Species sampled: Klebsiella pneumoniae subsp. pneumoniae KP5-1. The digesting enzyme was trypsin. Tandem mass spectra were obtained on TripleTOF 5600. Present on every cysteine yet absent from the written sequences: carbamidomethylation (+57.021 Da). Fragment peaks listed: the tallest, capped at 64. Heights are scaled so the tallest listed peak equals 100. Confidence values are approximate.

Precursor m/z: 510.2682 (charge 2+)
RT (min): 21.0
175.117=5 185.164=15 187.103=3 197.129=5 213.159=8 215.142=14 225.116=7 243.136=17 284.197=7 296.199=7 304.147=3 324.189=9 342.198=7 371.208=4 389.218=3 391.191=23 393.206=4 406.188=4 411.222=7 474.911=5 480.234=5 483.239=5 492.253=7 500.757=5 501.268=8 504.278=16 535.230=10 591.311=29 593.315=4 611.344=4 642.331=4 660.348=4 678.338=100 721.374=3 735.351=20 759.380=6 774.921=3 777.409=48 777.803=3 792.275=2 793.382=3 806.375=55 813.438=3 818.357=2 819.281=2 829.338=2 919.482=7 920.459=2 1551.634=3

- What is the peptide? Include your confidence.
  ELVSSLSER - very strong

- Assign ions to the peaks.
  y1 175.117
y3 391.191
y4 504.278
y5 591.311
y6 678.338
y7 777.409
y7++ 389.218
b2 243.136
b3 342.198
y6-H2O 660.348
y7-H2O 759.380
b2-H2O 225.116
b3-H2O 324.189
b4-H2O 411.222
b6-H2O 611.344
a2 215.142
prec-H2O++ 501.268
int. LV-CO 185.164
int. LV 213.159

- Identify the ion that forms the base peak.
  The ion at m/z 678.338 is y6, corresponding to the last 6 residues (SSLSER), charge 1+.

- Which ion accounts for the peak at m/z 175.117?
  m/z 175.117 is assigned as y1, that is, the last residue (R), charge 1+.

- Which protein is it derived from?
  Protein of uncharacterized function (DUF1451) (NCTC9645_03756, A0A2X3DFL9), residues 11 to 19; number of other genes with the same peptide: 13.

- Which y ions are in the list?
  y1, y3, y4, y5, y6 and y7.